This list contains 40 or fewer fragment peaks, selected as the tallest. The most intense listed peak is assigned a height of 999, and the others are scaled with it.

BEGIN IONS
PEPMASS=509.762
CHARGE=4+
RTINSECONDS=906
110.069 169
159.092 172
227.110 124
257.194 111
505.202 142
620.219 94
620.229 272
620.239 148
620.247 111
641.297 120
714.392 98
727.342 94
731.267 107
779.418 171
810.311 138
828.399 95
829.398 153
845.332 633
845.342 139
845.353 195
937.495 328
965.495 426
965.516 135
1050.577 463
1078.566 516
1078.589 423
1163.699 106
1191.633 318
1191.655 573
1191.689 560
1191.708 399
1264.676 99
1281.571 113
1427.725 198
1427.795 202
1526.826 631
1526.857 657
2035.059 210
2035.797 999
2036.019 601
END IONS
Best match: KDEIRHWILPQDYDHA
Estimated confidence: strong
Modified residues: none
Share of listed intensity explained: 37%
Taxon: Homo sapiens
Measured neutral mass: 2035.019 Da
Residues the ladder does not order: K1-H6, P10-Q11, Y13-D14, H15-A16
Peak identities: 227.110 y2 | 505.202 y4 | 620.229 y5 | 845.342 y7 | 779.418 b6 | 965.495 b7 | 1078.589 b8 | 1191.655 b9 | 731.267 y6-17 | 937.495 a7 | 1050.577 a8 | 2036.019 parent | 110.069 Imm-H | 159.092 Imm-W

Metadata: The sample is from Homo sapiens. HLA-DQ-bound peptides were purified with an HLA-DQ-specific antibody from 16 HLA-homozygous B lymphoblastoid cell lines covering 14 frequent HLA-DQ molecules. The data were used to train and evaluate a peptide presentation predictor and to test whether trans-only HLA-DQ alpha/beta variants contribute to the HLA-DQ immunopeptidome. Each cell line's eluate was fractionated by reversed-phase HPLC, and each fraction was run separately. Conditions of this sample: run type: fraction series; strain: IHW09061; material: HLA-homozygous B lymphoblastoid cells; medium: RPMI with 15% fetal bovine serum and sodium pyruvate; extract: HLA-DQ-bound peptides (SPVL3 antibody affinity eluate); fraction: RP-HPLC fraction 21. A protease was not used on the sample before the peptides were measured. The mass spectrometer was TripleTOF 5600.